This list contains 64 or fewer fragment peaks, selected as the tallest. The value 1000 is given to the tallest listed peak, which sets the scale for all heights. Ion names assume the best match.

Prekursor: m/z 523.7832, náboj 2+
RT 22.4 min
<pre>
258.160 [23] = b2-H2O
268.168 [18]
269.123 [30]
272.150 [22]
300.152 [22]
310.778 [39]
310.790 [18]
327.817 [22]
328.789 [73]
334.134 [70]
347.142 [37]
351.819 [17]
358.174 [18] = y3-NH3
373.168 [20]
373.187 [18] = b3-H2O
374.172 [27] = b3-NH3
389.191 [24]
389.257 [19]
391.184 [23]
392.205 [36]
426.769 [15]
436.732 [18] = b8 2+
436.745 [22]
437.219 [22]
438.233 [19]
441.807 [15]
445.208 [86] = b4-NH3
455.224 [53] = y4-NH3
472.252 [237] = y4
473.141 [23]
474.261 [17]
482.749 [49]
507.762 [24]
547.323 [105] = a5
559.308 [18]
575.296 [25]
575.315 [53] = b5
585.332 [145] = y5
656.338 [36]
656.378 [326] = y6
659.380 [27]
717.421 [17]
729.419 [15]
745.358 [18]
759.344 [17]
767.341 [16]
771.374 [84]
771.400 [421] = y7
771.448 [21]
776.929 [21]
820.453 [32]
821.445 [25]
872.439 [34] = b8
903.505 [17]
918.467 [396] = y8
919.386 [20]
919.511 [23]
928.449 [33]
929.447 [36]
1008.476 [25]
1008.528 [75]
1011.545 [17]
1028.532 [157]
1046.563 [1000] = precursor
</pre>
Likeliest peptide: KFDALPAER
P(correct): 99%
Mass error: -3.6 ppm; Matched intensity: 67%; Bond coverage: 6 of 8; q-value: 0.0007; Protein's organism: Caulobacter vibrioides; Cleavage: one end was not made by the enzyme; Stretches of unproven order: P6-E8

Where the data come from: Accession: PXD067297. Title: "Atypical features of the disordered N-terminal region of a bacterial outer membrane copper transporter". The sample under study is from Caulobacter vibrioides NA1000. Conditions of this sample: strain: NA1000; medium: PYE. enzyme=trypsin. The instrument in this experiment was timsTOF Pro.